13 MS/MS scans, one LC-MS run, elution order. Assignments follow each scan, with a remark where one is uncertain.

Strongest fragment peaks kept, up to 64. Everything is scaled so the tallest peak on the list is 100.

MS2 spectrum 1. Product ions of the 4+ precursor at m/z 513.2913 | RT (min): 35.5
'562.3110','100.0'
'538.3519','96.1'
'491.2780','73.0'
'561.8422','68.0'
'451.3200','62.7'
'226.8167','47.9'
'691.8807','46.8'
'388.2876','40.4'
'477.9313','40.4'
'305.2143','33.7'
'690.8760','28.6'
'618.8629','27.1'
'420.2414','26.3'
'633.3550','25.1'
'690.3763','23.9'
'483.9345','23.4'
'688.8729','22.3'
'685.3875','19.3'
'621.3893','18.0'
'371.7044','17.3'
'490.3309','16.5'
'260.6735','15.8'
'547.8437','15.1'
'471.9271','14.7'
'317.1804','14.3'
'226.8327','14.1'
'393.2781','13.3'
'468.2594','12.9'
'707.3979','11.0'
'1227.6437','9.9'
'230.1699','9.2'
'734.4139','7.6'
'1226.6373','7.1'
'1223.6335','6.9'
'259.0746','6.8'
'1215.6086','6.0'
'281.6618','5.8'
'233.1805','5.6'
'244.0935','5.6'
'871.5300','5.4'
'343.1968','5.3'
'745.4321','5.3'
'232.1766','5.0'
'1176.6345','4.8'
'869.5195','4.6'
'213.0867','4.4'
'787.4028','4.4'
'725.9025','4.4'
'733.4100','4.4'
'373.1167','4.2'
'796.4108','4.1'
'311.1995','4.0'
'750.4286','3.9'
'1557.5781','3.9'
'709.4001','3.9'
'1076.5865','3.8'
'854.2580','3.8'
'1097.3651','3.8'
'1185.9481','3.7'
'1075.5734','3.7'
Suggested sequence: (+304.21)-DAAAGK(+304.21)NEM(+15.99)SK(+304.21)
Reliability: 99%
Backbone bonds with an ion: 10 of 10
Precursor neutral mass: 2049.136 Da
Interpreted peaks: 451.3200 = y1 | 538.3519 = y2 | 685.3875 = y3 | 343.1968 = y3^2+ | 709.4001 = y7^2+ | 420.2414 = b1 | 491.2780 = b2 | 562.3110 = b3 | 633.3550 = b4 | 690.3763 = b5 | 561.8422 = b6^2+ | 618.8629 = b7^2+ | 260.6735 = y2-H2O^2+ | 621.3893 = y3-CH4SO | 311.1995 = y3-CH4SO^2+ | 750.4286 = y4-CH4SO | 244.0935 = int(NE) | 490.3309 = int(GK(+304.21)) | 305.2143 = cleaved tag

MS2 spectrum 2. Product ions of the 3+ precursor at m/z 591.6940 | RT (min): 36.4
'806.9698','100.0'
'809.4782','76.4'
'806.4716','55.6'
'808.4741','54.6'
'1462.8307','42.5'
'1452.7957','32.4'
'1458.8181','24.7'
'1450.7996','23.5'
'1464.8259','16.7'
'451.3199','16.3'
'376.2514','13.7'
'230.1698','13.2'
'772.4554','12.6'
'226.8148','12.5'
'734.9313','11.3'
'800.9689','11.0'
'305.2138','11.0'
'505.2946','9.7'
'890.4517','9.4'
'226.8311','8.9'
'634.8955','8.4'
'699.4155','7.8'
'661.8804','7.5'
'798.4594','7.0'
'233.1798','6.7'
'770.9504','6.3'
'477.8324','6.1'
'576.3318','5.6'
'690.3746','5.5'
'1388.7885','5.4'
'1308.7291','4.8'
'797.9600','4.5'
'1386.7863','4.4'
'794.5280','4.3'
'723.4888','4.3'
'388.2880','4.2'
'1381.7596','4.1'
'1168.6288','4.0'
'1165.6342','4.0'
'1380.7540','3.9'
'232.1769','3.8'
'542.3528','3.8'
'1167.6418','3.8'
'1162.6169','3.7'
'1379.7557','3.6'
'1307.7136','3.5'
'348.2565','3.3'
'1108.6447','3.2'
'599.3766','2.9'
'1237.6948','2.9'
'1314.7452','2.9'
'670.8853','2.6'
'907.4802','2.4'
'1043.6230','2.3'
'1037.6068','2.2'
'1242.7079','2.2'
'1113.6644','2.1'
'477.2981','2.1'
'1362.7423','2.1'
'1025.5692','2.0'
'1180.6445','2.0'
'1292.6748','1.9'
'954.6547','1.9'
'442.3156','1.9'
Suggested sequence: (+304.21)-AEANEAK(+304.21)K(+304.21)
Reliability: 90%
Backbone bonds with an ion: 7 of 7
Precursor neutral mass: 1772.060 Da
Interpreted peaks: 451.3199 = y1 | 442.3156 = y2^2+ | 954.6547 = y3 | 477.8324 = y3^2+ | 542.3528 = y4^2+ | 599.3766 = y5^2+ | 634.8955 = y6^2+ | 699.4155 = y7^2+ | 376.2514 = b1 | 505.2946 = b2 | 576.3318 = b3 | 690.3746 = b4 | 890.4517 = b6 | 661.8804 = b7^2+ | 348.2565 = a1 | 477.2981 = a2 | 305.2138 = cleaved tag

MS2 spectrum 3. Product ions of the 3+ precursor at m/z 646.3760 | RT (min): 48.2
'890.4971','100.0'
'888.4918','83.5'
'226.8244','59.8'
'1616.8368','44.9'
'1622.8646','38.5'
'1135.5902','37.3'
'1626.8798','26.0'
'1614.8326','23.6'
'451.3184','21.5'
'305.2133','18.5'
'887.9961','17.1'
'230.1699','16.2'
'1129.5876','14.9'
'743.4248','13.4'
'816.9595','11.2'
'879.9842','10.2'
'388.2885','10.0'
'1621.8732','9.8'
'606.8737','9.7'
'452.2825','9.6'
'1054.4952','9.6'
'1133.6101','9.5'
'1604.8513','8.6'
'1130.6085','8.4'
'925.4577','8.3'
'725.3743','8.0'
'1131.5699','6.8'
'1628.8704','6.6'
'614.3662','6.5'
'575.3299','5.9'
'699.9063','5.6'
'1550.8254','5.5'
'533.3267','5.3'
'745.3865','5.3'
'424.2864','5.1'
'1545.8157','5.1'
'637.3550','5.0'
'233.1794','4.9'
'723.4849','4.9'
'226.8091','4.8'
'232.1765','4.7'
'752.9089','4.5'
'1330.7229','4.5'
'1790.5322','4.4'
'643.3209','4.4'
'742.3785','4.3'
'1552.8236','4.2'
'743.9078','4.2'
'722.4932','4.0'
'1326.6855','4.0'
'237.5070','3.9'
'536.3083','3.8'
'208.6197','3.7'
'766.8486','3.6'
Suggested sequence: (+304.21)-FSGEEAEK(+304.21)K(+304.21)
Reliability: 90%
Backbone bonds with an ion: 6 of 8
Precursor neutral mass: 1936.106 Da
Interpreted peaks: 451.3184 = y1 | 606.8737 = y5^2+ | 699.9063 = y7^2+ | 743.4248 = y8^2+ | 452.2825 = b1 | 725.3743 = b4 | 925.4577 = b6 | 1054.4952 = b7 | 743.9078 = b8^2+ | 424.2864 = a1 | 305.2133 = cleaved tag

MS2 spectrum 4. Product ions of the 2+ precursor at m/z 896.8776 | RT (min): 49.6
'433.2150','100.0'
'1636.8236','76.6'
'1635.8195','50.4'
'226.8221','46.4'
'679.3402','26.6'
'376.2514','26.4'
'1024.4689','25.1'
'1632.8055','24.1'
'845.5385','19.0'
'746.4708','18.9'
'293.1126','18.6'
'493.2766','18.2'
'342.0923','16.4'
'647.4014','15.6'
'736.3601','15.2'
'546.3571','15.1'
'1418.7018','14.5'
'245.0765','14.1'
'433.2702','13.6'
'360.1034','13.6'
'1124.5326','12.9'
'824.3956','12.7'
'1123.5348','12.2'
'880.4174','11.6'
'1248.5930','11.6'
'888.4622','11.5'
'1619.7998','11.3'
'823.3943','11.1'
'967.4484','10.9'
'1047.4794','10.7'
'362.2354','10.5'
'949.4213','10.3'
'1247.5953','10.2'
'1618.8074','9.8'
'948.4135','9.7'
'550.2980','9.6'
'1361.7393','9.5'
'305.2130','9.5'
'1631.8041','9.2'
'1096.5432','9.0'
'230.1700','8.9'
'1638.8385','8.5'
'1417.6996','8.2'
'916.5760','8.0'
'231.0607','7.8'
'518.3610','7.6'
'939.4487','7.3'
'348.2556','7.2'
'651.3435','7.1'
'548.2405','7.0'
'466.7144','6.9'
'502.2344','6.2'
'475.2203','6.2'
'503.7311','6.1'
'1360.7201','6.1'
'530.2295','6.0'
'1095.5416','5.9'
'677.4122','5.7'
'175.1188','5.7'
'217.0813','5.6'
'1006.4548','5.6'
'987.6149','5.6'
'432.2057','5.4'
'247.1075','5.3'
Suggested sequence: (+304.21)-GMGEGSGSGVEDDEY
Reliability: 99%
Backbone bonds with an ion: 10 of 14
Precursor neutral mass: 1791.741 Da
Interpreted peaks: 362.2354 = b1 | 493.2766 = b2 | 550.2980 = b3 | 679.3402 = b4 | 736.3601 = b5 | 823.3943 = b6 | 880.4174 = b7 | 967.4484 = b8 | 1024.4689 = b9 | 1123.5348 = b10 | 293.1126 = y2-H2O | 1006.4548 = b9-H2O | 651.3435 = a4 | 939.4487 = a8 | 1095.5416 = a10 | 305.2130 = cleaved tag | 1124.5326 = b10 13C

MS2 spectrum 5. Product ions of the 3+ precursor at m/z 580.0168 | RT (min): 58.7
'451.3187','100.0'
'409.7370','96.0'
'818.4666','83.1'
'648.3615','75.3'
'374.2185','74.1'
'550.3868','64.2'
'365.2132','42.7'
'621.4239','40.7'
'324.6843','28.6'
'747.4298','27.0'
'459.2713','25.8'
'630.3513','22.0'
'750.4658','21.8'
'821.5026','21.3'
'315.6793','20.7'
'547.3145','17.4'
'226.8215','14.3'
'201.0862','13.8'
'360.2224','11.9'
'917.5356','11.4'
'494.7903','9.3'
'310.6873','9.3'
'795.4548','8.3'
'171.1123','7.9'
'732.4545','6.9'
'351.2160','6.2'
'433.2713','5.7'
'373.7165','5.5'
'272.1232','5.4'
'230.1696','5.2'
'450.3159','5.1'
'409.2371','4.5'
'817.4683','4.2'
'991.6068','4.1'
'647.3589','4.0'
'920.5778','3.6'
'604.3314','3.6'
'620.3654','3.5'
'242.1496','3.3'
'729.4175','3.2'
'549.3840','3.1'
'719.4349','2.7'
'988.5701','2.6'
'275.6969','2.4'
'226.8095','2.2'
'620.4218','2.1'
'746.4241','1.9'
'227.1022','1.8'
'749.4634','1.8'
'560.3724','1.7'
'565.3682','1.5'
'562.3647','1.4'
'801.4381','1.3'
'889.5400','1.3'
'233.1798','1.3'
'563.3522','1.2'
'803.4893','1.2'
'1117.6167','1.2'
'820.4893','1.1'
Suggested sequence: (+304.21)-GANTVAVAEAVK(+304.21)
Reliability: 99%
Backbone bonds with an ion: 10 of 11
Precursor neutral mass: 1737.029 Da
Interpreted peaks: 451.3187 = y1 | 550.3868 = y2 | 275.6969 = y2^2+ | 621.4239 = y3 | 750.4658 = y4 | 821.5026 = y5 | 920.5778 = y6 | 991.6068 = y7 | 433.2713 = b2 | 547.3145 = b3 | 648.3615 = b4 | 747.4298 = b5 | 818.4666 = b6 | 917.5356 = b7 | 988.5701 = b8 | 1117.6167 = b9 | 732.4545 = y4-H2O | 803.4893 = y5-H2O | 630.3513 = b4-H2O | 729.4175 = b5-H2O | 801.4381 = b6-NH3 | 620.3654 = a4 | 719.4349 = a5 | 889.5400 = a7 | 171.1123 = int(VA) | 201.0862 = int(AE) | 242.1496 = int(AVA) | 272.1232 = int(AEA)

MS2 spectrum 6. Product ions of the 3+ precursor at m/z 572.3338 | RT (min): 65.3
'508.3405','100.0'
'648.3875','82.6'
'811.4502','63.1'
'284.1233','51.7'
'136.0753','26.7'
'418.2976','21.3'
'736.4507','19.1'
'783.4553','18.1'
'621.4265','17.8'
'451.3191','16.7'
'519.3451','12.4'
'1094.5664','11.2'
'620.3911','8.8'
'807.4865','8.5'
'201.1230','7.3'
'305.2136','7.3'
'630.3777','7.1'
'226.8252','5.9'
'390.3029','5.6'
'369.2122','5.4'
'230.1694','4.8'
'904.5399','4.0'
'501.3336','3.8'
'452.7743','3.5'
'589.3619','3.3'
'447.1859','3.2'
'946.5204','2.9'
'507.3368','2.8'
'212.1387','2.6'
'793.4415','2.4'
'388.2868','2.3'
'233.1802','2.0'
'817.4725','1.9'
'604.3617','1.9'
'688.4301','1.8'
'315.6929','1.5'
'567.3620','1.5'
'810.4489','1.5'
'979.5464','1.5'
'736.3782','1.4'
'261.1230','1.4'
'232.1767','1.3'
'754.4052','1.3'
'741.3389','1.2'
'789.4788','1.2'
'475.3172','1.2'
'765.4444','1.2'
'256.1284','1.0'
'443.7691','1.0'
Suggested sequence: (+304.21)-ITEYPADIGK(+304.21)
Reliability: 99%
Backbone bonds with an ion: 9 of 9
Precursor neutral mass: 1713.980 Da
Interpreted peaks: 451.3191 = y1 | 508.3405 = y2 | 621.4265 = y3 | 736.4507 = y4 | 807.4865 = y5 | 904.5399 = y6 | 452.7743 = y6^2+ | 418.2976 = b1 | 519.3451 = b2 | 648.3875 = b3 | 811.4502 = b4 | 979.5464 = b6 | 1094.5664 = b7 | 789.4788 = y5-H2O | 443.7691 = y6-H2O^2+ | 501.3336 = b2-H2O | 630.3777 = b3-H2O | 793.4415 = b4-H2O | 390.3029 = a1 | 620.3911 = a3 | 783.4553 = a4 | 261.1230 = int(YP) | 284.1233 = int(PAD) | 447.1859 = int(YPAD) | 136.0753 = Y immonium | 305.2136 = cleaved tag

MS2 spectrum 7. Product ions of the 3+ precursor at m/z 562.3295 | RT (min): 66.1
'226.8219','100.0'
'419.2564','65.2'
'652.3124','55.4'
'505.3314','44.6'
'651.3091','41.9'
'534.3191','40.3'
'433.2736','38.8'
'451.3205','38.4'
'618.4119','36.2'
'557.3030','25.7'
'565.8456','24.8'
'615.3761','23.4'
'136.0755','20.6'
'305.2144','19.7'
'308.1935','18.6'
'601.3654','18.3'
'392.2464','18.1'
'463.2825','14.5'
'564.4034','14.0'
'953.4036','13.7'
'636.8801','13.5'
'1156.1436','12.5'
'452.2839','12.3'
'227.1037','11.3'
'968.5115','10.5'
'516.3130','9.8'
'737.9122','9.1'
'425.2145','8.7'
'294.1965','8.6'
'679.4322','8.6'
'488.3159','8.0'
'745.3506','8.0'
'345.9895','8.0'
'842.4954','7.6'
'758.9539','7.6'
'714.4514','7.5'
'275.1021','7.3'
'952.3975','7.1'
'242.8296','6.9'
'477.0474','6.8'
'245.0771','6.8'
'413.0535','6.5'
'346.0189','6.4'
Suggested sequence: (+304.21)-NPVVEYDLK(+304.21)
Reliability: 99%
Backbone bonds with an ion: 8 of 8
Precursor neutral mass: 1683.967 Da
Interpreted peaks: 451.3205 = y1 | 564.4034 = y2 | 679.4322 = y3 | 842.4954 = y4 | 419.2564 = b1 | 516.3130 = b2 | 615.3761 = b3 | 714.4514 = b4 | 488.3159 = a2 | 136.0755 = Y immonium | 305.2144 = cleaved tag

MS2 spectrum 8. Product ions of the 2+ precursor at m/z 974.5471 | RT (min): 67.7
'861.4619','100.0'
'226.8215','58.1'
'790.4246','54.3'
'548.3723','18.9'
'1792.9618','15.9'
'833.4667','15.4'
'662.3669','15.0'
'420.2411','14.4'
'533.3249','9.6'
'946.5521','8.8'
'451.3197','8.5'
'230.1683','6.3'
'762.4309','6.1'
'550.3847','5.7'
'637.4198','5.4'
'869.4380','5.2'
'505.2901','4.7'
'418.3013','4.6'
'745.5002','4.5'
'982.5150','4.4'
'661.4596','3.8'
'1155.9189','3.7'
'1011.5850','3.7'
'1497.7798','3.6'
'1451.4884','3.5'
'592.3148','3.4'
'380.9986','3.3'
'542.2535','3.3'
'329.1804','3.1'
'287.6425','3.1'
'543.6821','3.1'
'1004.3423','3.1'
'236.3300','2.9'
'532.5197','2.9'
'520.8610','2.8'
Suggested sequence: (+304.21)-AESYGGISELSVK(+304.21)
Reliability: 90%
Backbone bonds with an ion: 7 of 12
Precursor neutral mass: 1947.080 Da
Interpreted peaks: 451.3197 = y1 | 550.3847 = y2 | 637.4198 = y3 | 505.2901 = b2 | 592.3148 = b3 | 869.4380 = b6 | 982.5150 = b7 | 1497.7798 = b12

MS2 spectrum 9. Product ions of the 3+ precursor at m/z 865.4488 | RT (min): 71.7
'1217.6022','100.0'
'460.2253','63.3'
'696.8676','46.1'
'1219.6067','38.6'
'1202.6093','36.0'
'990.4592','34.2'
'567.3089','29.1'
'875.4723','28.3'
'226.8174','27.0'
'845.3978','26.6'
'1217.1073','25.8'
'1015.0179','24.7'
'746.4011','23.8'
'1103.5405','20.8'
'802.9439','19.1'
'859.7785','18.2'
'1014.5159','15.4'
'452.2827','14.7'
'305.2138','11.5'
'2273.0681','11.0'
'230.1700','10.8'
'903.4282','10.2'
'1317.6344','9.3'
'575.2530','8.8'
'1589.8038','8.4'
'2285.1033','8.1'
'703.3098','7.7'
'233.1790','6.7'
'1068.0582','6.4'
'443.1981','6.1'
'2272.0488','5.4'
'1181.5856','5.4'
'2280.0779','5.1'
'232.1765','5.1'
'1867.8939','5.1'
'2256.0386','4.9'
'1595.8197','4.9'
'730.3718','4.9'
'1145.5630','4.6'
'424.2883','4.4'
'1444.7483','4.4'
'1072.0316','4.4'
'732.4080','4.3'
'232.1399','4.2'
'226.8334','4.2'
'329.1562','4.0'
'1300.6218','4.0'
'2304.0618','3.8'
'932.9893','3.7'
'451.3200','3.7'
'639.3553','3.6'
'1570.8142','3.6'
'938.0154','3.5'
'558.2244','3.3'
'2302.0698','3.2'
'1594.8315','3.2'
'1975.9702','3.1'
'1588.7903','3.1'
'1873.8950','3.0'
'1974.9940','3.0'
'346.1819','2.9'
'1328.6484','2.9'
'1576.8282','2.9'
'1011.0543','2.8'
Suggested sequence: (+304.21)-FDYDK(+304.21)DVISSLQDNNGR
Reliability: 99%
Backbone bonds with an ion: 14 of 16
Precursor neutral mass: 2593.325 Da
Interpreted peaks: 232.1399 = y2 | 346.1819 = y3 | 460.2253 = y4 | 575.2530 = y5 | 703.3098 = y6 | 903.4282 = y8 | 990.4592 = y9 | 1103.5405 = y10 | 1202.6093 = y11 | 1317.6344 = y12 | 875.4723 = y13^2+ | 932.9893 = y14^2+ | 1014.5159 = y15^2+ | 1072.0316 = y16^2+ | 452.2827 = b1 | 567.3089 = b2 | 730.3718 = b3 | 845.3978 = b4 | 639.3553 = b5^2+ | 696.8676 = b6^2+ | 746.4011 = b7^2+ | 802.9439 = b8^2+ | 1068.0582 = b13^2+ | 329.1562 = y3-NH3 | 443.1981 = y4-NH3 | 558.2244 = y5-NH3 | 1300.6218 = y12-NH3 | 424.2883 = a1 | 859.7785 = parent-NH3^3+ | 305.2138 = cleaved tag | 1015.0179 = y15^2+ 13C

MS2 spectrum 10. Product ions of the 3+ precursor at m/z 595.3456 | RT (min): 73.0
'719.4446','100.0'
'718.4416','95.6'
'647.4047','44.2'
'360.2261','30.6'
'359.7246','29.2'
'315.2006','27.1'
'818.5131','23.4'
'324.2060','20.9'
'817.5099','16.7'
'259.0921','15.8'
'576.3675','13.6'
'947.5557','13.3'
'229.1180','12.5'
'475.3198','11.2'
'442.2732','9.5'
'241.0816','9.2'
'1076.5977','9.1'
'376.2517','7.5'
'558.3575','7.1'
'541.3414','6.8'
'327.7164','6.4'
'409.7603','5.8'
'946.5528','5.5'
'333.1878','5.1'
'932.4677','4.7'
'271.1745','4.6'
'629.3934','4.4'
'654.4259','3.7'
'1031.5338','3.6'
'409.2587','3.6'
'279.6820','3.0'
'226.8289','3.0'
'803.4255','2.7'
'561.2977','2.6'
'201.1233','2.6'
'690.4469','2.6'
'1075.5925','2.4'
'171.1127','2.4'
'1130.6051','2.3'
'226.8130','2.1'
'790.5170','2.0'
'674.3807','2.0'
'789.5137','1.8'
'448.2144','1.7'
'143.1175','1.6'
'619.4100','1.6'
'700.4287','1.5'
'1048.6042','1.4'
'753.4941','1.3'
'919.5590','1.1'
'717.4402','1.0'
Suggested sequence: (+304.21)-HVIVVEEIIDTGR
Reliability: 90%
Backbone bonds with an ion: 10 of 12
Precursor neutral mass: 1783.015 Da
Interpreted peaks: 333.1878 = y3 | 448.2144 = y4 | 561.2977 = y5 | 674.3807 = y6 | 803.4255 = y7 | 932.4677 = y8 | 1031.5338 = y9 | 1130.6051 = y10 | 442.2732 = b1 | 541.3414 = b2 | 271.1745 = b2^2+ | 654.4259 = b3 | 327.7164 = b3^2+ | 753.4941 = b4

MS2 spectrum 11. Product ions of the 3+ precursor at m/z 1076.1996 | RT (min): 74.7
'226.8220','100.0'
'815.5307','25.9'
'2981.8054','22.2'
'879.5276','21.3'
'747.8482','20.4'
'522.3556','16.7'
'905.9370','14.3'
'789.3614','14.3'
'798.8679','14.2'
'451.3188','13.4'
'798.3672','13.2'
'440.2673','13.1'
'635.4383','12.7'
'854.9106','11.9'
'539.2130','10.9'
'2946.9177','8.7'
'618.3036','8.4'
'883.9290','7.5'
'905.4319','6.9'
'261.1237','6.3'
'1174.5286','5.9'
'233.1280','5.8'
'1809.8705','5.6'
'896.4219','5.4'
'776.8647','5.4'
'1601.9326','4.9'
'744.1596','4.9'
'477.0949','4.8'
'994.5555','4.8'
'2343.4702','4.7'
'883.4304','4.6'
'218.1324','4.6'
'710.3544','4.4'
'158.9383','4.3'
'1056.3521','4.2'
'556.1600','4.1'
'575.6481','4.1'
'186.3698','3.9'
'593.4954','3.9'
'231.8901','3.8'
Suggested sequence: (+304.21)-RYEYGFDSGDTITPYYDPM(+15.99)IAK(+304.21)
Reliability: 90%
Backbone bonds with an ion: 10 of 21
Precursor neutral mass: 3225.577 Da
Interpreted peaks: 451.3188 = y1 | 522.3556 = y2 | 635.4383 = y3 | 879.5276 = y5 | 440.2673 = y5^2+ | 994.5555 = y6 | 618.3036 = b7^2+ | 747.8482 = b10^2+ | 798.3672 = b11^2+ | 854.9106 = b12^2+ | 1809.8705 = b13 | 905.4319 = b13^2+ | 1174.5286 = b17^2+ | 815.5307 = y5-CH4SO | 789.3614 = b11-H2O^2+ | 896.4219 = b13-H2O^2+ | 539.2130 = int(PYYD) | 798.8679 = b11^2+ 13C | 905.9370 = b13^2+ 13C

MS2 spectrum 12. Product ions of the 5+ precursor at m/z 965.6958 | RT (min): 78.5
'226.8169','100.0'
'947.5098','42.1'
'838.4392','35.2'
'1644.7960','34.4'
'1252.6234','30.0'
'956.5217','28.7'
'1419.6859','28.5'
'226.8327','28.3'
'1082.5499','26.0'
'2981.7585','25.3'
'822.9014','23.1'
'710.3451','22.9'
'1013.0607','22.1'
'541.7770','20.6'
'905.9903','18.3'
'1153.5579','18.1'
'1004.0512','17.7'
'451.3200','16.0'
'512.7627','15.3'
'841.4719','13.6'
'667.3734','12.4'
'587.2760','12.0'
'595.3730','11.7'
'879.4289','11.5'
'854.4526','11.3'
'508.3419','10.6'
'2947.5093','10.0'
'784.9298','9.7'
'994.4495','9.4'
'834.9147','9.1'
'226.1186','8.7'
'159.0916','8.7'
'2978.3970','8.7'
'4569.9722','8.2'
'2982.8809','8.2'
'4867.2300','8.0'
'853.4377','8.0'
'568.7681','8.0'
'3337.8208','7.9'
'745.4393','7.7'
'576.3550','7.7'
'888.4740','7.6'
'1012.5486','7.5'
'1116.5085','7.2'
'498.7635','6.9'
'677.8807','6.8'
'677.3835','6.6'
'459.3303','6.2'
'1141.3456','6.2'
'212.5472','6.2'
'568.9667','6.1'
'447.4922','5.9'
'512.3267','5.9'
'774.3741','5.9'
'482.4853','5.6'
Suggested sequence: (+304.21)-GK(+304.21)QTQSDQSIETLP(+15.99)TGGQSTAIDSTPLNFDPMGSDSGK(+304.21)
Reliability: 55%
Other contenders: (+304.21)-GK(+304.21)QTQSDQSIETLPTGGQSTAIDSTPLNFDPM(+15.99)GSDSGK(+304.21) [25%]; (+304.21)-GK(+304.21)QTQSDQSIETLPTGGQSTAIDSTP(+15.99)LNFDPMGSDSGK(+304.21) [5%]
Precursor neutral mass: 4823.443 Da
Interpreted peaks (first sequence): 451.3200 = y1 | 508.3419 = y2 | 595.3730 = y3 | 854.4526 = y6 | 1082.5499 = y8 | 541.7770 = y8^2+ | 834.9147 = y13^2+ | 512.3267 = b4^2+ | 576.3550 = b5^2+ | 677.3835 = b7^2+ | 784.9298 = b9^2+ | 841.4719 = b10^2+ | 905.9903 = b11^2+ | 956.5217 = b12^2+ | 1013.0607 = b13^2+ | 947.5098 = b12-H2O^2+ | 1004.0512 = b13-H2O^2+ | 677.8807 = b7^2+ 13C
Likely interfering peptide: (+304.21)-GSAFGNWEVPQPTQVDYENNLAR, 3+, precursor 966.14. Ions: 667.3734 = b4 | 838.4392 = b6 | 879.4289 = y7 | 1153.5579 = b8 | 1252.6234 = b9 | 1419.6859 = y12 | 1644.7960 = y14

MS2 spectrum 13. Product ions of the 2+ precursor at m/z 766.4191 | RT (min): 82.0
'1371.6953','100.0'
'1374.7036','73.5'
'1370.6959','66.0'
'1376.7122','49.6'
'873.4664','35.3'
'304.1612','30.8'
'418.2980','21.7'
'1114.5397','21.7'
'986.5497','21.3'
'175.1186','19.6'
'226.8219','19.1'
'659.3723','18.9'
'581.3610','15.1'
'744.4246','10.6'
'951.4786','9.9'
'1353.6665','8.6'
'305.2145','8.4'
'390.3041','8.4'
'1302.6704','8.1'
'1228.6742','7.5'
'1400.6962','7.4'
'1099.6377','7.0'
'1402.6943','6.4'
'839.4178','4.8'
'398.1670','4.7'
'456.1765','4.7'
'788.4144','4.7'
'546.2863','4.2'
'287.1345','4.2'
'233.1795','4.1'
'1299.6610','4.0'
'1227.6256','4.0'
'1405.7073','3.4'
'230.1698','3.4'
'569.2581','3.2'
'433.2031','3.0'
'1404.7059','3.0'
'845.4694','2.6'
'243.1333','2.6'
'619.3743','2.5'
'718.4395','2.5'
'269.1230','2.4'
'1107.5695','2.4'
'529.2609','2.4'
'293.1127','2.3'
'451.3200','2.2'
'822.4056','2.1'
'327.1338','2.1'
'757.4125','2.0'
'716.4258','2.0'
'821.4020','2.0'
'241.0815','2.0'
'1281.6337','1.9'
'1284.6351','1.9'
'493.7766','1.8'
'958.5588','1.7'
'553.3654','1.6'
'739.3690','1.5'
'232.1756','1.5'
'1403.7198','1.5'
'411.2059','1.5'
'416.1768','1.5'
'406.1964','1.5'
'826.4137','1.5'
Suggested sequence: (+304.21)-LYYELLEER
Reliability: 99%
Backbone bonds with an ion: 8 of 8
Precursor neutral mass: 1530.824 Da
Interpreted peaks: 175.1186 = y1 | 304.1612 = y2 | 433.2031 = y3 | 546.2863 = y4 | 659.3723 = y5 | 788.4144 = y6 | 951.4786 = y7 | 1114.5397 = y8 | 418.2980 = b1 | 581.3610 = b2 | 744.4246 = b3 | 873.4664 = b4 | 986.5497 = b5 | 1099.6377 = b6 | 1228.6742 = b7 | 287.1345 = y2-NH3 | 416.1768 = y3-NH3 | 529.2609 = y4-NH3 | 390.3041 = a1 | 553.3654 = a2 | 716.4258 = a3 | 845.4694 = a4 | 958.5588 = a5 | 757.4125 = parent-H2O^2+ | 406.1964 = int(YEL) | 456.1765 = int(YYE) | 569.2581 = int(YYEL) | 305.2145 = cleaved tag

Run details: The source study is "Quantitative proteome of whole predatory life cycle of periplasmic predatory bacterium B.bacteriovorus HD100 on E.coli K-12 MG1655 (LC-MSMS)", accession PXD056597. The sample comes from Bdellovibrio bacteriovorus HD100. Recorded for this sample: strain: HD100 and K-12 MG1655; material: cell pellet; genotype: wild type; medium: Ca/HEPES buffer. Proteins were subjected to digestion with trypsin. Acquisition was done on Orbitrap Fusion Lumos.